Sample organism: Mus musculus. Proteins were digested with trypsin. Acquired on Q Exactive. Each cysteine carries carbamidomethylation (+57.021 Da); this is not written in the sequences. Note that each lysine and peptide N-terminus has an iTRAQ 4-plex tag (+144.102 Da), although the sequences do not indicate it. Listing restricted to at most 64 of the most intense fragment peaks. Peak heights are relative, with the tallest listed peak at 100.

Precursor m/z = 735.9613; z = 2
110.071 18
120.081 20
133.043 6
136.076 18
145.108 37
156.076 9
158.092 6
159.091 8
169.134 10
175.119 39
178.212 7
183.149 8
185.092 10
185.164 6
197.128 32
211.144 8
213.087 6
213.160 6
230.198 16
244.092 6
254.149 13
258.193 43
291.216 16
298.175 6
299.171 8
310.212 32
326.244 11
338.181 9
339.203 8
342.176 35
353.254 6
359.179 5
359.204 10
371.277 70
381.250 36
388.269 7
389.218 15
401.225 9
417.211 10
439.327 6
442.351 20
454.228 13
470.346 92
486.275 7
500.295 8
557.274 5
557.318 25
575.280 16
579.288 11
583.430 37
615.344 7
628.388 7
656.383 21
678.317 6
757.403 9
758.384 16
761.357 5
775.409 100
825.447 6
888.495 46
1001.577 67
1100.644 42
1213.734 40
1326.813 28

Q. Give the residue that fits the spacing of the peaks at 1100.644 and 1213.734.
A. Observed 113.090, residue mass 113.084, matched to leucine or isoleucine (L/I).

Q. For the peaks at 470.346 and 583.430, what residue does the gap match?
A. The residue mass of leucine or isoleucine (L/I) is 113.084, which matches the gap of 113.084.

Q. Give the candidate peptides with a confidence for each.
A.
1) LLVLLPVGYPSR (near certain, 99%)

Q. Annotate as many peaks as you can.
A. 175.119 = y1, 359.204 = y3, 579.288 = y5, 775.409 = y7, 888.495 = y8, 1001.577 = y9, 1100.644 = y10, 1213.734 = y11, 258.193 = b1, 371.277 = b2, 470.346 = b3, 583.430 = b4, 158.092 = y1-NH3, 342.176 = y3-NH3, 757.403 = y7-H2O, 758.384 = y7-NH3, 230.198 = a1, 442.351 = a3, 169.134 = PV-CO internal, 183.149 = LP-CO internal, 185.092 = PS internal, 185.164 = LV-CO internal, 197.128 = PV internal, 211.144 = LP internal, 213.160 = LV internal, 254.149 = PVG internal, 310.212 = LPV internal, 326.244 = LVL internal, 417.211 = PVGY internal, 439.327 = LVLL internal, 136.076 = immonium Y, 145.108 = whole tag

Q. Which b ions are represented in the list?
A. b1, b2, b3 and b4.

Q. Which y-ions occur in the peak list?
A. y1, y3, y5, y7, y8, y9, y10 and y11.

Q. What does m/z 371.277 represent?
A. That peak, m/z 371.277, is b2: the first 2 residues (LL), charge 1+.